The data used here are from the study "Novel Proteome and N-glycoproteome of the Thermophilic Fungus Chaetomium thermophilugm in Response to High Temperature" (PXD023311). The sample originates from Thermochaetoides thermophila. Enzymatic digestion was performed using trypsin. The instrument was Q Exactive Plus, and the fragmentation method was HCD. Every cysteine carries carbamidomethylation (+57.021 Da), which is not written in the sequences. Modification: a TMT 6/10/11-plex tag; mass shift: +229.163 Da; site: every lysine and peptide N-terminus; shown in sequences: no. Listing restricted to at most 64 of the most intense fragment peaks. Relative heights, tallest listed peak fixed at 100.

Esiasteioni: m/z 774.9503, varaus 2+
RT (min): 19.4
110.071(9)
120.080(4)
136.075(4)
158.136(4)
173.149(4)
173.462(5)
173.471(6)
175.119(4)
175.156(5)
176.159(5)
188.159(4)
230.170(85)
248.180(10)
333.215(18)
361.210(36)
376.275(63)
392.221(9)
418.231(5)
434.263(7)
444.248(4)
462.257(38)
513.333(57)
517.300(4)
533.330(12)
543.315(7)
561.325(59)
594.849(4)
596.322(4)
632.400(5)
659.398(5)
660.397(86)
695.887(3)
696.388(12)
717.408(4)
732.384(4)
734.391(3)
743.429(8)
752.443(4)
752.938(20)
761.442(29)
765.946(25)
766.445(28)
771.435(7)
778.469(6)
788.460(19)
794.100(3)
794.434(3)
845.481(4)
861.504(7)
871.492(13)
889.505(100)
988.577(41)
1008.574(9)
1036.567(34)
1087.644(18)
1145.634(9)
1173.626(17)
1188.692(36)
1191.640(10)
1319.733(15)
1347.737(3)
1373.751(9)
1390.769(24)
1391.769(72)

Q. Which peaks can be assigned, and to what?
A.
376.275 y1 +K
513.333 y2 +H
788.460 y4 +QF
988.577 y6 +VT
1087.644 y7 +V
1188.692 y8 +T
594.849 y8++
361.210 b1 +M
462.257 b2 +T
561.325 b3 +V
660.397 b4 +V
761.442 b5 +T
889.505 b6 +Q
1036.567 b7 +F
1173.626 b8 +H
771.435 y4-NH3
444.248 b2-H2O
543.315 b3-H2O
743.429 b5-H2O
871.492 b6-H2O
333.215 a1
434.263 a2
533.330 a3
632.400 a4
861.504 a6
1008.574 a7
1145.634 a8
765.946 precursor-H2O++
110.071 imm(H)
120.080 imm(F)
230.170 intact tag
766.445 precursor-H2O++ isotope

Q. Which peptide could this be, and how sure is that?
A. MTVVTQFHK
P(correct): 99%

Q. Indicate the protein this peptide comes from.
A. Glucanase (CTHT_0031000, G0S477, Chaetomium thermophilum), residues 305 to 313.

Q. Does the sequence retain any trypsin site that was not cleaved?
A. The peptide contains none.